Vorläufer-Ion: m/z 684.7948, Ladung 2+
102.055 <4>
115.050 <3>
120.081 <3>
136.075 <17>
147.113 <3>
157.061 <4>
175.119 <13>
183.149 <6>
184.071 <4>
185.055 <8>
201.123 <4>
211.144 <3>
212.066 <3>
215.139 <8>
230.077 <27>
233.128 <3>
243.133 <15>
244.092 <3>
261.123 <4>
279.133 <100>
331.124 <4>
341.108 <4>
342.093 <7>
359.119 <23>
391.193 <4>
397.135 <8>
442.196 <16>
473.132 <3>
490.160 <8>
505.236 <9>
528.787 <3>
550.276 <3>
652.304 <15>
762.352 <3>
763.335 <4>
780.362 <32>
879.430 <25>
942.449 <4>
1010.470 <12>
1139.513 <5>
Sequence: NN(deam)EMVQFNTDR
Posterior probability: 0.70
Other contenders: N(deam)NEMVQFNTDR - 0.25
Observed mass: 1367.575 Da
Labelled peaks (first sequence): immonium E at 102.055; immonium F at 120.081; y1 at 175.119; b2-H2O at 212.066; b2 at 230.077; a3 at 331.124; b3-H2O at 341.108; b3-NH3 at 342.093; b3 at 359.119; y3 at 391.193; b4-NH3 at 473.132; b4 at 490.160; y4 at 505.236; y5 at 652.304; y6-H2O at 762.352; y6-NH3 at 763.335; y6 at 780.362; y7 at 879.430; y8 at 1010.470; y9 at 1139.513

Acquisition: Sample from Homo sapiens. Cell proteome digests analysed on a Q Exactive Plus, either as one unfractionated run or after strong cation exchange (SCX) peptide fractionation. Recorded for this sample: method: strong cation exchange fractionation; extract: strong cation exchange peptide fraction; fraction: SCX fraction 2. Digestion enzyme: trypsin. MS/MS fragmentation: HCD.